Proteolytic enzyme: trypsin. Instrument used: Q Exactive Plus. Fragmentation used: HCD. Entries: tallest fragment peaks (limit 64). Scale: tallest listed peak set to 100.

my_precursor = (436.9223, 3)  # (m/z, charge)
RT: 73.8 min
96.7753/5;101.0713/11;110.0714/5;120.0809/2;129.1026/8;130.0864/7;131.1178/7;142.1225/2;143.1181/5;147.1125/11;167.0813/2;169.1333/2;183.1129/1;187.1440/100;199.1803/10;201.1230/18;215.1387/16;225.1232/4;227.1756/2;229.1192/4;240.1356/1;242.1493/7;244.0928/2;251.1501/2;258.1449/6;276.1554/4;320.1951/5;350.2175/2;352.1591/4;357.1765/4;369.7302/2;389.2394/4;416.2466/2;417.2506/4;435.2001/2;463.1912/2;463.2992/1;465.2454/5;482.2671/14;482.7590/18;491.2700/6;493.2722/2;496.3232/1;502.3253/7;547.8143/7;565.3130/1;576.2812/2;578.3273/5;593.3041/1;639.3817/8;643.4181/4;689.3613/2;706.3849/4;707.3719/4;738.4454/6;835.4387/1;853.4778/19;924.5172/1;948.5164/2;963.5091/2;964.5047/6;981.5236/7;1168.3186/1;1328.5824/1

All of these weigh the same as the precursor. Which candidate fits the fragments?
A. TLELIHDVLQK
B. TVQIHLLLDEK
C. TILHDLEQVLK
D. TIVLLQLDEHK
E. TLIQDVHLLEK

The answer is E. Compare the matched b and y ions: 3 for A, 3 for B, 5 for C, 3 for D and 12 for E.

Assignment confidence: 99%
Fragment assignments: 147.1125 (y1); 276.1554 (y2); 389.2394 (y3); 502.3253 (y4); 639.3817 (y5); 320.1951 (y5++); 738.4454 (y6); 369.7302 (y6++); 853.4778 (y7); 491.2700 (y8++); 547.8143 (y9++); 215.1387 (b2); 129.1026 (y1-H2O); 130.0864 (y1-NH3); 258.1449 (y2-H2O); 964.5047 (y8-NH3); 482.2671 (y8-H2O++); 482.7590 (y8-NH3++); 187.1440 (a2); 199.1803 (int. LI-CO); 227.1756 (int. LI); 242.1493 (int. IQ); 244.0928 (int. QD); 251.1501 (int. HL); 350.2175 (int. VHL); 352.1591 (int. DVH); 357.1765 (int. IQD); 463.2992 (int. VHLL); 465.2454 (int. DVHL); 101.0713 (imm. Q); 110.0714 (imm. H)